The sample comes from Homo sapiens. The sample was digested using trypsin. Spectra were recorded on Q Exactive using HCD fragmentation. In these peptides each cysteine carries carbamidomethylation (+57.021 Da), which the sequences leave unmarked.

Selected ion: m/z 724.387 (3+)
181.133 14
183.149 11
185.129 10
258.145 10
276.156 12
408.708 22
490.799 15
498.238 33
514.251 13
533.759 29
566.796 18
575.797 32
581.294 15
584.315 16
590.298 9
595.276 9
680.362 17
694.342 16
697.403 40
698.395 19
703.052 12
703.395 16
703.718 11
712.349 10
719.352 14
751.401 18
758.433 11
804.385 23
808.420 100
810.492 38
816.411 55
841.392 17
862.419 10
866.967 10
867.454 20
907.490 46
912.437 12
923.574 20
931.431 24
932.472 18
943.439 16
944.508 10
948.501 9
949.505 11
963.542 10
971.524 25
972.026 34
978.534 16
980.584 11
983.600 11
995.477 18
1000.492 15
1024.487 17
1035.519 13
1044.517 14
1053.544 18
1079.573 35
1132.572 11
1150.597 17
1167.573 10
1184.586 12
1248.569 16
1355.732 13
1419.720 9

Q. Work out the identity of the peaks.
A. 276.156 y2, 719.352 y6, 816.411 y7, 408.708 y7++, 931.431 y8, 1044.517 y9, 1248.569 y11, 584.315 b5, 697.403 b6, 810.492 b7, 923.574 b8, 980.584 b9, 490.799 b9++, 1355.732 b12, 948.501 b17++, 258.145 y2-H2O, 514.251 y9-NH3++, 1184.586 y11-CH4SO, 680.362 b6-NH3, 703.052 parent-CH4SO+++

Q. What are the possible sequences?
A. NRELAILLGM[+15.9949]LDPAEKDEK
ID confidence: 99%

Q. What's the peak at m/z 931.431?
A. For m/z 931.431, the assignment is y8: the last 8 residues (DPAEKDEK), charge 1+.

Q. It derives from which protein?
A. Peroxiredoxin-6 (PRDX6, P30041), residues 107 to 125.

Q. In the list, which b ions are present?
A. b5, b6, b7, b8, b9, b12 and b17.

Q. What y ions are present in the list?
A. y2, y6, y7, y8, y9 and y11.